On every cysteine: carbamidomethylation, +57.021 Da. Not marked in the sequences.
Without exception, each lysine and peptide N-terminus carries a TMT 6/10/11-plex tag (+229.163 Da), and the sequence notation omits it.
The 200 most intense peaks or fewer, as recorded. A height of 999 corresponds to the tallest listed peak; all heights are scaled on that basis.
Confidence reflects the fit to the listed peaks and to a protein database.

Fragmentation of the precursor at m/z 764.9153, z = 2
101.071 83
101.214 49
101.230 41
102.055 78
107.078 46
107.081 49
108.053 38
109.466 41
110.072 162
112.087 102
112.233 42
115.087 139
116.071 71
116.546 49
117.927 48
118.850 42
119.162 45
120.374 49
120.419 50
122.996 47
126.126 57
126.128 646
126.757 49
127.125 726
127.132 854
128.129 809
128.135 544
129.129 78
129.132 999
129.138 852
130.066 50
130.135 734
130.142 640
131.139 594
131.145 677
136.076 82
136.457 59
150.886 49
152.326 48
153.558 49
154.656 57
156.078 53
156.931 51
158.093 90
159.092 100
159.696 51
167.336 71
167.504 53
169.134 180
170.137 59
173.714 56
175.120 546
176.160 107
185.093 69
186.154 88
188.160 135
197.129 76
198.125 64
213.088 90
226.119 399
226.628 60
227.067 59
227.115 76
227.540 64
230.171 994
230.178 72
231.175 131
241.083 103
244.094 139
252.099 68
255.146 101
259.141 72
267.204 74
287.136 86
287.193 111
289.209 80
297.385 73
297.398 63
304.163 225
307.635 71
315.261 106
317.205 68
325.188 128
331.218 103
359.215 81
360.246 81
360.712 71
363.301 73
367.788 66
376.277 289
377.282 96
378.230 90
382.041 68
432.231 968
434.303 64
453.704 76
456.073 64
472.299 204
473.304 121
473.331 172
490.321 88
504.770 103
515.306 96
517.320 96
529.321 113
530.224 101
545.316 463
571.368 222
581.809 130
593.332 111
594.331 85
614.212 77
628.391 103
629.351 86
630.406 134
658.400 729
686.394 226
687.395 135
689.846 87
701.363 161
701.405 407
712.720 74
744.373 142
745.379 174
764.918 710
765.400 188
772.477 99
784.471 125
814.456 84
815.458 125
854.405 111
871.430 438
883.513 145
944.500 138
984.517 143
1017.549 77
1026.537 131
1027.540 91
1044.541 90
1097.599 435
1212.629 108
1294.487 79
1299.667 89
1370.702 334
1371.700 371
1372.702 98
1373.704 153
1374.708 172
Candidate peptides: {"SDILPQVNEER": "99%"}
Precursor mass error: +4.2 ppm
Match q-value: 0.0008
Source protein: 4Fe-4S ferredoxin iron-sulfur binding domain protein (Dhaf_4103, B8FTM0)
Location: 184-194
Protein's organism: Desulfitobacterium hafniense
Termini: one end was not made by the enzyme
Stretches of unproven order: P5-Q6, V7-E9
Identified fragments: y1 = 175.120 | y2 = 304.163 | y7 = 871.430 | y8 = 984.517 | y9 = 1097.599 | y10 = 1212.629 | b1 = 317.205 | b2 = 432.231 | b3 = 545.316 | b4 = 658.400 | b6 = 883.513 | y1-17 = 158.093 | y2-17 = 287.136 | y4-17 = 530.224 | y7-17 = 854.405 | a1 = 289.209 | a3 = 517.320 | a4 = 630.406 | parent^2 = 764.918 | internal-PQV = 325.188 | immonium Q = 101.071 | immonium E = 102.055 | immonium R-17 = 112.087 | cleaved tag = 230.171 | reporter ion = 126.126 | reporter ion = 126.128 | reporter ion = 127.125 | reporter ion = 127.132 | reporter ion = 128.129 | reporter ion = 128.135 | reporter ion = 129.129 | reporter ion = 129.132 | reporter ion = 129.138 | reporter ion = 130.135 | reporter ion = 130.142 | reporter ion = 131.139 | reporter ion = 131.145 | cleaved tag iso1 = 231.175

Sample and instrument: The analysed material came from Desulfitobacterium hafniense DCB-2. Recorded for this sample: strain: DCB-2; material: cells; extract: OFF-Gel peptide fraction; fraction: 01. Digestion protease: trypsin. The mass spectrometer used was Orbitrap Fusion Lumos, with HCD as the fragmentation method.